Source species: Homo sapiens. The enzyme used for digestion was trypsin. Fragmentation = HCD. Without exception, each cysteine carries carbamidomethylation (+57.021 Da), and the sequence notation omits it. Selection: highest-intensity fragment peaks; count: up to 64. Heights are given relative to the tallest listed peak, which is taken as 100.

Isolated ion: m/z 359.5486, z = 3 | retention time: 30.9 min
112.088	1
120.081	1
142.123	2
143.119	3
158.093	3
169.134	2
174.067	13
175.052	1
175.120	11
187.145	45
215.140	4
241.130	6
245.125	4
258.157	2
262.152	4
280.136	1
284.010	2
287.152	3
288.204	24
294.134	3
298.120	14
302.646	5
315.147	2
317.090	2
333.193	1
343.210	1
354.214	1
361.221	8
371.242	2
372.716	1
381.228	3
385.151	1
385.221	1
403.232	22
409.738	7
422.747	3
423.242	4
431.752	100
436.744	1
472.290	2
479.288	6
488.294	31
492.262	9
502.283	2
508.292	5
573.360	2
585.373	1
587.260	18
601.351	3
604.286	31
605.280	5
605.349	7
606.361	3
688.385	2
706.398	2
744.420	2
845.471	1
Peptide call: TLTRIMVSR - very strong, 99%
Elemental formula: C45H85N15O13S | Calculated mass: 1075.6172 Da | Measured neutral mass: 1075.624 Da | Order not shown by the fragments: none
Ions assigned:
  112.088 imm(R-NH3)
  158.093 y1-NH3
  175.120 y1
  187.145 a2
  215.140 b2
  245.125 y2-NH3
  258.157 internal-TR
  262.152 y2
  343.210 y3-H2O
  361.221 y3
  371.242 internal-LTR
  372.716 y6-NH3(2+)
  381.228 y6(2+)
  422.747 y7-H2O(2+)
  423.242 y7-NH3(2+)
  431.752 y7(2+)
  472.290 b4
  479.288 y8-H2O(2+)
  488.294 y8(2+)
  492.262 y4
  502.283 internal-TRIM
  585.373 b5
  605.349 y5
  744.420 y6-NH3
  845.471 y7-NH3